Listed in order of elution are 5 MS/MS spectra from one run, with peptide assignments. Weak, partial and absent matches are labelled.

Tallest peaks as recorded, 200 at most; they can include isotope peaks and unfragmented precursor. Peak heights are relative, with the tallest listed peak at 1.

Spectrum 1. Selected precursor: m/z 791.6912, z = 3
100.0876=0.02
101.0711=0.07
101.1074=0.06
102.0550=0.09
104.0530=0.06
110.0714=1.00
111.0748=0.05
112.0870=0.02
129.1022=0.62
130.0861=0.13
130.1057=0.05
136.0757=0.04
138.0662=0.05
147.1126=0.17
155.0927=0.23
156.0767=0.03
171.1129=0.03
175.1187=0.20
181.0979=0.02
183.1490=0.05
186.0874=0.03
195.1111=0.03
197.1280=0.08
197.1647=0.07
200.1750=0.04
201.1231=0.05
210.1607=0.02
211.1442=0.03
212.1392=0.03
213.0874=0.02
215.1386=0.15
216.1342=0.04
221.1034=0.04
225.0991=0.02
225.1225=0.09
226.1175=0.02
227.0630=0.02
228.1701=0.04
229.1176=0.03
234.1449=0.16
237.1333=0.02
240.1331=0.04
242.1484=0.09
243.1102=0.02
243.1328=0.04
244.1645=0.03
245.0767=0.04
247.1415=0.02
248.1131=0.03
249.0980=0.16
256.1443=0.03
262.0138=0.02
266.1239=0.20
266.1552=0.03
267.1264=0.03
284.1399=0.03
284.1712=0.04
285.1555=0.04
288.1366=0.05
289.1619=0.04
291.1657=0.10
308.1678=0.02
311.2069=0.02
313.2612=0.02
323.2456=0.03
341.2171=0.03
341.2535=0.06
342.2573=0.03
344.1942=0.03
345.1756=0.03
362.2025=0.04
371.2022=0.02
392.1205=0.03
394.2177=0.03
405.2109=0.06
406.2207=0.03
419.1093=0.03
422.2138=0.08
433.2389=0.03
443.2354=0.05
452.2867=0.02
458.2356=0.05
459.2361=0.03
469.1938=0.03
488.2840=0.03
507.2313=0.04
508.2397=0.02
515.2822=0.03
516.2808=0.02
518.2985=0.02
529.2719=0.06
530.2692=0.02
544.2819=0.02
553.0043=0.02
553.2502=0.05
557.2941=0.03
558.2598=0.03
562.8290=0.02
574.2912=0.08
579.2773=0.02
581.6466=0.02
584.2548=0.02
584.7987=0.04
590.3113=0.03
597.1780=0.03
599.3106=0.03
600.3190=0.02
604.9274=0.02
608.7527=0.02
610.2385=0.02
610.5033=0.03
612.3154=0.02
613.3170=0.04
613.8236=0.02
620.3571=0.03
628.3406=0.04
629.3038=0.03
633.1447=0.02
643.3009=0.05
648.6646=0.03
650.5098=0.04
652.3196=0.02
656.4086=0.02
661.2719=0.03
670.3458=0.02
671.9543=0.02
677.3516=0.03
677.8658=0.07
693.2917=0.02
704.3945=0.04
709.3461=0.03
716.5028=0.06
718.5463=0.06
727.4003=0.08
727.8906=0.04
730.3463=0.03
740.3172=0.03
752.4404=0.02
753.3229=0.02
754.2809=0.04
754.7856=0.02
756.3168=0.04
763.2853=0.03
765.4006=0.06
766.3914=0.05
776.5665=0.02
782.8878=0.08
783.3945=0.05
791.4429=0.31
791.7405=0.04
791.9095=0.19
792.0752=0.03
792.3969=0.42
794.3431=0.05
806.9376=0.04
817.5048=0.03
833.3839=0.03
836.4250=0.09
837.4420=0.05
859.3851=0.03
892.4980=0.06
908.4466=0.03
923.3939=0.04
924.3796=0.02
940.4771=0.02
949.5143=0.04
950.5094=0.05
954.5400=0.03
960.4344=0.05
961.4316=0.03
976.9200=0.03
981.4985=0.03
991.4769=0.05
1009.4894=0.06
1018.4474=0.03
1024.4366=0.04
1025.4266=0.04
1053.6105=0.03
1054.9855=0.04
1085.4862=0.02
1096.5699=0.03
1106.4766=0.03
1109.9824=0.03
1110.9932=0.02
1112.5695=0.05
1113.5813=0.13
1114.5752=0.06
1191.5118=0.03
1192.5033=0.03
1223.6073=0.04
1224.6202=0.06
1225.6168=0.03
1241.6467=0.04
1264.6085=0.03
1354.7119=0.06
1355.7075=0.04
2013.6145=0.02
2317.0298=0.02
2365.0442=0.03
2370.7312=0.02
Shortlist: {"HQGVMVGMGQKDSYVGDEAQSK with a sodium ion in place of a proton (+21.982 Da); the site is not settled": "40%"}
Interpreted peaks: y1 (147.1126), y2 (234.1449), y3 (362.2025), y4 (433.2389), y7 (756.3168), y9 (1018.4474), b2 (266.1239), b4 (422.2138), b5 (553.2502), b6 (652.3196), b7 (709.3461), y1-H2O (129.1022), y1-NH3 (130.0861), y2-H2O (216.1342), y3-H2O (344.1942), y3-NH3 (345.1756), y21-NH3++ (1109.9824), b2-H2O (248.1131), b2-NH3 (249.0980), a4 (394.2177), internal-QGV (285.1555), internal-GVM (288.1366), Imm-Q (101.0711), Imm-K (101.1074), Imm-M (104.0530), Imm-H (110.0714), Imm-Y (136.0757), Imm-H M+1 (111.0748), y1-H2O M+1 (130.1057), b2 M+1 (267.1264)

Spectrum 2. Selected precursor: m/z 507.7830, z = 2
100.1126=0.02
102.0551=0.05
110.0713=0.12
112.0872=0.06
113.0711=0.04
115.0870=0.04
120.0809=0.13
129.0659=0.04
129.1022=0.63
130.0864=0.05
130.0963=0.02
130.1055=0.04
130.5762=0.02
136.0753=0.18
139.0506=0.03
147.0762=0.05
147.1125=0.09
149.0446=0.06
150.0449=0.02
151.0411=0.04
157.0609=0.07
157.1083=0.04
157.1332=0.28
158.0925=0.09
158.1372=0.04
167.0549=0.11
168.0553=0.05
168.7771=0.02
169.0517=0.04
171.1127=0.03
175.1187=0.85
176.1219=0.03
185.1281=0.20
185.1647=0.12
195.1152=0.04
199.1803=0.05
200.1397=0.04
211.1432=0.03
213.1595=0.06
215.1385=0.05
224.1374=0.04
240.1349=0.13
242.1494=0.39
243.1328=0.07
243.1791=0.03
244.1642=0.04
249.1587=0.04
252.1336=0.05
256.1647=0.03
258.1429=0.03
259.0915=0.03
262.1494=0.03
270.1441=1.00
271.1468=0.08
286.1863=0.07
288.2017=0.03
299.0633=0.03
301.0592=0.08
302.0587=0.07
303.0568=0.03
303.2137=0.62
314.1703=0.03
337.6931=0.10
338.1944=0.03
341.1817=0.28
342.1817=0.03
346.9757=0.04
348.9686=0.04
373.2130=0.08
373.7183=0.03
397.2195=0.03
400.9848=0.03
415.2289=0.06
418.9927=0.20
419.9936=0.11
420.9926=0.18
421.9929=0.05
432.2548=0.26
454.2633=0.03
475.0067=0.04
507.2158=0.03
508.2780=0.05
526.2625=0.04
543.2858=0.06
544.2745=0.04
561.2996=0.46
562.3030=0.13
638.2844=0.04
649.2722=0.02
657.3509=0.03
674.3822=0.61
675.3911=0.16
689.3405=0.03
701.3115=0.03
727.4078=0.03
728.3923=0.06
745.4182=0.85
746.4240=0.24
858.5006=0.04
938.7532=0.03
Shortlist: {"[Formyl]-GALALEEKR": "90%"}
Mods: formylation on the N-terminus; Calculated monoisotopic mass: 1013.5506 Da; Backbone bonds with an ion: 7 of 8; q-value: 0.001
Interpreted peaks: y1 (175.1187), y2 (303.2137), y3 (432.2548), y4 (561.2996), y5 (674.3822), y5++ (337.6931), y6 (745.4182), y6++ (373.2130), y7 (858.5006), b2 (157.0609), b3 (270.1441), b4 (341.1817), b5 (454.2633), y1-H2O (157.1083), y1-NH3 (158.0925), y2-NH3 (286.1863), y3-NH3 (415.2289), y4-H2O (543.2858), y4-NH3 (544.2745), y5-NH3 (657.3509), y6-H2O (727.4078), y6-NH3 (728.3923), b2-H2O (139.0506), b3-H2O (252.1336), a2 (129.0659), a3 (242.1494), internal-AL-CO (157.1332), internal-AL (185.1281), internal-LE-CO (215.1385), internal-EK-H2O (240.1349), internal-LE (243.1328), internal-ALA (256.1647), internal-EK (258.1429), internal-EE (259.0915), internal-ALE (314.1703), Imm-E (102.0551), Imm-R-NH3 (112.0872), internal-AL-CO M+1 (158.1372), y1 M+1 (176.1219), b3 M+1 (271.1468), y5++ M+1 (338.1944), b4 M+1 (342.1817), y6++ M+1 (373.7183), y4 M+1 (562.3030), y5 M+1 (675.3911), y6 M+1 (746.4240)

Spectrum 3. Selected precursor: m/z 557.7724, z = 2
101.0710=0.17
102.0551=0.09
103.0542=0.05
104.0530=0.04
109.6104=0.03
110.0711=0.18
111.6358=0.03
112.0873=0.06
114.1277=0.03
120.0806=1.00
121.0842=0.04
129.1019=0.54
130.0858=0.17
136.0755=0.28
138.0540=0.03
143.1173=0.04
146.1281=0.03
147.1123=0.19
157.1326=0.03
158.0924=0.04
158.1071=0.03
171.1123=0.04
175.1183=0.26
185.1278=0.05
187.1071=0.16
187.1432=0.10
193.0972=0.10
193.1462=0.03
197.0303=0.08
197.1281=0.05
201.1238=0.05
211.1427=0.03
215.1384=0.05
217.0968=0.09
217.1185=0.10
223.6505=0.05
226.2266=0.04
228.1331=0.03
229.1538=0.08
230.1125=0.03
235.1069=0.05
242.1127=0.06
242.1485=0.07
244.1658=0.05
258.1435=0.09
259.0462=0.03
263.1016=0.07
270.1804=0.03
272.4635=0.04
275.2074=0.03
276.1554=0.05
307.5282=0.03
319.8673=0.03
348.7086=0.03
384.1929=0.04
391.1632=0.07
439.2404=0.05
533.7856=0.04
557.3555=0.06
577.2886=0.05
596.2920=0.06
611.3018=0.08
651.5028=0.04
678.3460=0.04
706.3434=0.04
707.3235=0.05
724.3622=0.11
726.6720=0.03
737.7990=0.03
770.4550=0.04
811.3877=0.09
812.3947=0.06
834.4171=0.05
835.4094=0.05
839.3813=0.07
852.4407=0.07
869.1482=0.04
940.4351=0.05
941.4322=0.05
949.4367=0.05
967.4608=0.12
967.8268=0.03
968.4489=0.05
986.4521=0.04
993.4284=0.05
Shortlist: {"FDQLLAEEK with a sodium ion in place of a proton (+21.982 Da) (unlocalised)": "90%"}
Interpreted peaks: y1 (147.1123), y2 (276.1554), y5 (611.3018), y7 (852.4407), y8 (967.4608), b2 (263.1016), b3 (391.1632), b7 (839.3813), b8 (968.4489), y1-H2O (129.1019), y1-NH3 (130.0858), y2-H2O (258.1435), y7-H2O (834.4171), y7-NH3 (835.4094), a2 (235.1069), a7 (811.3877), a8 (940.4351), Imm-Q (101.0710), Imm-E (102.0551), Imm-F (120.0806), Imm-F M+1 (121.0842), a7 M+1 (812.3947), a8 M+1 (941.4322)

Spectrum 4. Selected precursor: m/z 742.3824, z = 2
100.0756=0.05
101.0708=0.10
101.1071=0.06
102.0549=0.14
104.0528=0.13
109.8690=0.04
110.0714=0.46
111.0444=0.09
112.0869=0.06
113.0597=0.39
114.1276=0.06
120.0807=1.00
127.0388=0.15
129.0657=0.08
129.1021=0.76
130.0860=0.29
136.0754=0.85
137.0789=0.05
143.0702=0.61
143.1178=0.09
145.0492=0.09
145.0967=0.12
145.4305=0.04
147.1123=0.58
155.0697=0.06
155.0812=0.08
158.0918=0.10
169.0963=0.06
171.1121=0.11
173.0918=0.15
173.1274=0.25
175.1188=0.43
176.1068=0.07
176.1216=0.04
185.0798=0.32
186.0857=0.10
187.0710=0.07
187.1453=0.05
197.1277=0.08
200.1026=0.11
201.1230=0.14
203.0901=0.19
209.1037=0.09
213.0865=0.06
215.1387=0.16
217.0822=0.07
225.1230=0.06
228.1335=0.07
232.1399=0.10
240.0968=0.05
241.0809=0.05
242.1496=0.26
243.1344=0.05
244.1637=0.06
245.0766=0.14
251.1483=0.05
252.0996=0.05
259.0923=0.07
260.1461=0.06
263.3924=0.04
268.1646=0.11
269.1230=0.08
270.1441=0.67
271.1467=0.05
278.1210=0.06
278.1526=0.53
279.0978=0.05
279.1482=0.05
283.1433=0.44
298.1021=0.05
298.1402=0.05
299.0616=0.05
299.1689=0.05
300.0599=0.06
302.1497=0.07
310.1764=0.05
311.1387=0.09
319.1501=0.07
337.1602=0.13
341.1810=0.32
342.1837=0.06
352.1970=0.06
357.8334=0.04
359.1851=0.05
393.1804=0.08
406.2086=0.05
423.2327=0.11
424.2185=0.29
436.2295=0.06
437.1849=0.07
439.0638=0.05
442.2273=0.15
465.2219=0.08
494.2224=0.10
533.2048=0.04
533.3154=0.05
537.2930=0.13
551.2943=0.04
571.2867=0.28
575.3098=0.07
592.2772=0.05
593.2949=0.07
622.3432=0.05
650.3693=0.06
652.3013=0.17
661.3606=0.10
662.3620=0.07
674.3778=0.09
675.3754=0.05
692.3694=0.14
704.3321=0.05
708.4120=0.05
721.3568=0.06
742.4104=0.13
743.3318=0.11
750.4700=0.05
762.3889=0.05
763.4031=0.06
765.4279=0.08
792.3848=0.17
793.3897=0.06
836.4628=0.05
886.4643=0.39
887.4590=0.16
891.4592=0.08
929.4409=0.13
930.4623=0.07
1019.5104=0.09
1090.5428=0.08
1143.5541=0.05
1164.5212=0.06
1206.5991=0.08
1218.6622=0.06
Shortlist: {"[Formyl]-QIATLHAQVTDMK": "90%"}
Mods: formylation on the N-terminus; Calculated monoisotopic mass: 1482.7501 Da; Backbone bonds with an ion: 11 of 12; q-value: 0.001
Interpreted peaks: y1 (147.1123), y2 (278.1526), y3 (393.1804), y4 (494.2224), y5 (593.2949), y6 (721.3568), y7 (792.3848), y8 (929.4409), y8++ (465.2219), b2 (270.1441), b3 (341.1810), b4 (442.2273), b6 (692.3694), b7 (763.4031), b8 (891.4592), b11 (1206.5991), y1-H2O (129.1021), y1-NH3 (130.0860), y6-NH3 (704.3321), b4-H2O (424.2185), b5-H2O (537.2930), a1 (129.0657), a2 (242.1496), internal-AQV (299.1689), internal-HAQ (337.1602), internal-TLH (352.1970), internal-ATLH (423.2327), internal-HAQV (436.2295), Imm-Q (101.0708), Imm-K (101.1071), Imm-M (104.0528), Imm-H (110.0714), b2 M+1 (271.1467), b3 M+1 (342.1837), y7 M+1 (793.3897)

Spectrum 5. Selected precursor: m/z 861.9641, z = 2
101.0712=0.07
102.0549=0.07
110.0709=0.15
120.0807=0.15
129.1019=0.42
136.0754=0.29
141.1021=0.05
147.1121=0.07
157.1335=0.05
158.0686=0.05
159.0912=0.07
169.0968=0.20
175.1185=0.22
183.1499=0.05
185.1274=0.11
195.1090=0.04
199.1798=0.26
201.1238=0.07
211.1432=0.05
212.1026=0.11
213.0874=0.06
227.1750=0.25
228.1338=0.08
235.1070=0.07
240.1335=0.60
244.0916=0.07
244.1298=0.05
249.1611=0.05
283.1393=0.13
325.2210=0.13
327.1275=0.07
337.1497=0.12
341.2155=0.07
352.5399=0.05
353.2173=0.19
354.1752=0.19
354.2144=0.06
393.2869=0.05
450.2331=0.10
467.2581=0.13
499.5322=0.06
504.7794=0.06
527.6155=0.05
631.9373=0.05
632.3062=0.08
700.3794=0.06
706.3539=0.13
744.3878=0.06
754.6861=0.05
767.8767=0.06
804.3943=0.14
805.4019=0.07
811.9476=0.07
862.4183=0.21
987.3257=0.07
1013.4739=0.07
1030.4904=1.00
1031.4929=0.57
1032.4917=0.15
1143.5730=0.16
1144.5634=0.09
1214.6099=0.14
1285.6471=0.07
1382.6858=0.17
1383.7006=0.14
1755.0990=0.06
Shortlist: {"ILNPAAIPEGQFID[Dehydrated]SR": "60%", "ILNPAAIPEGQFIDS[Dehydrated]R": "25%"}
Same sequence; the site is what is uncertain.
Interpreted peaks (best match): y1 (175.1185), y7 (804.3943), y9 (1030.4904), y10 (1143.5730), y11 (1214.6099), y12 (1285.6471), y13 (1382.6858), b2 (227.1750), b3 (341.2155), a2 (199.1798), internal-PAA (240.1335), internal-NPA (283.1393), internal-PAAI (353.2173), internal-NPAA (354.1752), Imm-Q (101.0712), Imm-E (102.0549), Imm-F (120.0807), y7 M+1 (805.4019), y9 M+1 (1031.4929), y9 M+2 (1032.4917), y13 M+1 (1383.7006)

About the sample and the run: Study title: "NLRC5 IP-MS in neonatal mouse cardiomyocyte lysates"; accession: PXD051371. This one is from Mus musculus. Neonatal mouse cardiomyocyte lysates were immunoprecipitated with an anti-NLRC5 antibody or control IgG to identify NLRC5-interacting proteins. Runs appear to come from two cell conditions, likely a negative control and NLRC5 overexpression. Protein cleavage by trypsin. Instrument: Q Exactive HF; fragmentation: HCD.